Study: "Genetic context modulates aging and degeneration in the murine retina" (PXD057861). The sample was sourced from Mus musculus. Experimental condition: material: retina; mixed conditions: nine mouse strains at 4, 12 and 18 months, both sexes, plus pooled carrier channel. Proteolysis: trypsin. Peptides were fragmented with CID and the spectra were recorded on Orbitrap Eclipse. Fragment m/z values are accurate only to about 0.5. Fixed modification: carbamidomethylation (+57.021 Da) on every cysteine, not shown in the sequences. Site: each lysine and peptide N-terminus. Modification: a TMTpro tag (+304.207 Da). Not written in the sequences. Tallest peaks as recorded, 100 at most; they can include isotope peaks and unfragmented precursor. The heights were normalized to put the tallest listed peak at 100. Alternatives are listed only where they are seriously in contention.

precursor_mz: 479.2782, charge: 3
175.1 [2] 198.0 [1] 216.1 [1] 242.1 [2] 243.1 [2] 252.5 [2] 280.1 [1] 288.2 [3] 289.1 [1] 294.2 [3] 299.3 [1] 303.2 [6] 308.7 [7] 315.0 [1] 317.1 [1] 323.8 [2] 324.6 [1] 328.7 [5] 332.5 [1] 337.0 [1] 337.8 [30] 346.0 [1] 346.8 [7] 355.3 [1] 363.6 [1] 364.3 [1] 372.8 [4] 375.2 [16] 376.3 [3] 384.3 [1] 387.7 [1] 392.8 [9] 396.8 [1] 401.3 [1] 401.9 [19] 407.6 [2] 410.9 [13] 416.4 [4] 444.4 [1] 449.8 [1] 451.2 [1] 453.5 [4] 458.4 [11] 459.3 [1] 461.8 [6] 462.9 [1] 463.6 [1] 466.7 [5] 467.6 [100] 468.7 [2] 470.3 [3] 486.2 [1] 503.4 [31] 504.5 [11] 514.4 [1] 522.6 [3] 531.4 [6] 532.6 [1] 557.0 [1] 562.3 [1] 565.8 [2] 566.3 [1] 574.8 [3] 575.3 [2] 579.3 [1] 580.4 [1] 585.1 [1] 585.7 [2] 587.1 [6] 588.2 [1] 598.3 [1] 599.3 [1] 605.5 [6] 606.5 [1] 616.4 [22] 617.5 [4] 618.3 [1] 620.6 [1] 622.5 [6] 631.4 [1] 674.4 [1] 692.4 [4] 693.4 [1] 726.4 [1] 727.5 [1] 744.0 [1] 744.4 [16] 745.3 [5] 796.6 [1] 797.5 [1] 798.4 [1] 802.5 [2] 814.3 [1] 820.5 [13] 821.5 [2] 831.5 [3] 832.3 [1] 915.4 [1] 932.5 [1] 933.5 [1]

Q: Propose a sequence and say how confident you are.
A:
1. AQTSQIQSIR (confidence 0.99)

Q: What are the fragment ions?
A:
175.1 y1
288.2 y2
308.7 y5++
372.8 y6++
375.2 y3
401.9 b5-H2O++
410.9 b5++
416.4 y7++
458.4 b6-H2O++ or y8-NH3++
466.7 y8++
467.6 b6++
503.4 y4
504.5 y4 13C
574.8 b8++
605.5 b3
606.5 b3 13C
616.4 y5
617.5 y5 13C
622.5 b9-H2O++
692.4 b4
693.4 b4 13C
744.4 y6
745.3 y6 13C
820.5 b5
821.5 b5 13C
831.5 y7
832.3 y7 13C